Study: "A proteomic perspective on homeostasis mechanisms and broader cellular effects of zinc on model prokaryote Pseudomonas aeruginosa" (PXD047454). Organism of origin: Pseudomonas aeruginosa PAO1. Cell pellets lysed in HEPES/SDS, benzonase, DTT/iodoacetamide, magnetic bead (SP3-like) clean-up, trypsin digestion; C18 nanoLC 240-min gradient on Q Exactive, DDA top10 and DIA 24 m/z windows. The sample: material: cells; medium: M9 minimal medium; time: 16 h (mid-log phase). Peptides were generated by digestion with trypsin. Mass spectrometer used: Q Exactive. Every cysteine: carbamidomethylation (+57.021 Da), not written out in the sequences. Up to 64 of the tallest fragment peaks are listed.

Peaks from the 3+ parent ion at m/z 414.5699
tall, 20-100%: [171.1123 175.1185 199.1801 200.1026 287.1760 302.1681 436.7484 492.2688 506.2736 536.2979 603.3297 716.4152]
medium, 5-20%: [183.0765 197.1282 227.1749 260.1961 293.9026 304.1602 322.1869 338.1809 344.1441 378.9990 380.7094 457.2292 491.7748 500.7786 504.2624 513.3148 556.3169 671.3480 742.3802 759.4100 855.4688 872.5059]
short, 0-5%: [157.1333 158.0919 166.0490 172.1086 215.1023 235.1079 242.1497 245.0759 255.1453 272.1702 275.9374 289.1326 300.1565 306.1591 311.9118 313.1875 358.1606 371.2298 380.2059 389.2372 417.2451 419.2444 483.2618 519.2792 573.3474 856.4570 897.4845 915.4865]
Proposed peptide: GIAQLADLRER - 0.99
Mods: none
Formula: C52H92N18O17
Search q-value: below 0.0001
From protein: Succinate dehydrogenase flavoprotein subunit (sdhA, Q9I3D5)
Residues: 485-495
Species: Pseudomonas aeruginosa
Measured neutral mass: 1240.688 Da
Labelled peaks: {"y1-NH3": 158.0919, "b2": 171.1123, "internal AQ-CO": 172.1086, "y1": 175.1185, "internal AQ": 200.1026, "b3": 242.1497, "y4++": 287.1760, "internal LAD": 300.1565, "y2": 304.1602, "internal IAQ": 313.1875, "y6++": 380.2059, "y7++": 436.7484, "y8-H2O++": 491.7748, "y8-NH3++": 492.2688, "y8++": 500.7786, "y9++": 536.2979, "y4-NH3": 556.3169, "y4": 573.3474, "y5-NH3": 671.3480, "y6-NH3": 742.3802, "y6": 759.4100, "y7-NH3": 855.4688}